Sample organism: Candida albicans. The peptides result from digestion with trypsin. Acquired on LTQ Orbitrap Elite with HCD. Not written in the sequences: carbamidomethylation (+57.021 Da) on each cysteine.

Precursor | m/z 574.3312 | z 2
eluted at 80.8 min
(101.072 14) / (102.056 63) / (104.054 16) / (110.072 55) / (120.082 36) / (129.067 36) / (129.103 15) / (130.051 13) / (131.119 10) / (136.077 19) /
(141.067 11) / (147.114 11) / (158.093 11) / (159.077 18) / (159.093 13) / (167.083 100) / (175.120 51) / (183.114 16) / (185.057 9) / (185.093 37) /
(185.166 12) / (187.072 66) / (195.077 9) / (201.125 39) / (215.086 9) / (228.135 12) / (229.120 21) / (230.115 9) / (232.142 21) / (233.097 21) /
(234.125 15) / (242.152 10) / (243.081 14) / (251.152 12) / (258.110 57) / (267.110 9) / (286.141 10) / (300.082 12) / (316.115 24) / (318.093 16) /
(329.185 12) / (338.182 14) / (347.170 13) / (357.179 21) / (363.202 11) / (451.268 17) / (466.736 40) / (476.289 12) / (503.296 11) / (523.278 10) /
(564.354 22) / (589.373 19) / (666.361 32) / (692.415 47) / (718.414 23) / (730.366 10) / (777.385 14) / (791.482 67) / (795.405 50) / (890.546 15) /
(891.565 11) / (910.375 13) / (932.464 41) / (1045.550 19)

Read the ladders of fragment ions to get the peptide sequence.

Since the precursor at m/z 574.3312 has charge 2+, its neutral mass is 1146.648 Da.

y ladder, read from the C-terminal end, beginning with water plus a proton (19.018):
y1 175.120: +156.102 = R
y2 338.182: +163.062 = Y
y3 451.268: +113.086 = L/I
y4 564.354: +113.086 = L/I
y5 692.415: +128.061 = Q
y6 791.482: +99.067 = V
y7 890.546: +99.064 = V
Between the last y ion and the whole peptide (MH+): 257.11 = a gap that could be A + W, or E + Q

b ladder, read from the N-terminal end, beginning with a proton (1.007):
b? 129.067: +128.060 = a gap that could be Q, or A + G
b? 258.110: +129.043 = E
b? 357.179: +99.069 = V

Result: [gap 128.060]EVVQLLYR, incomplete where a mass is shown. L stands for leucine or isoleucine, which have the same mass.

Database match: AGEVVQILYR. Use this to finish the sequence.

AG weighs 128.059, for the gap of 128.060.
Its calculated mass is 1146.640 Da, and the precursor gives 1146.648.

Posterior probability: 0.99
Peak annotations:
175.120	y1
338.182	y2
451.268	y3
564.354	y4
692.415	y5
791.482	y6
890.546	y7
129.067	b2
258.110	b3
357.179	b4
158.093	y1-NH3
101.072	a2
230.115	a3
329.185	a4
286.141	internal-GEV
102.056	Imm-E
136.077	Imm-Y
Probably co-isolated: EMGEEVLHEYTQVR, 3+, precursor 573.94. Ions: y4 503.296, y5 666.361, y6 795.405, y7 932.464, y8 1045.550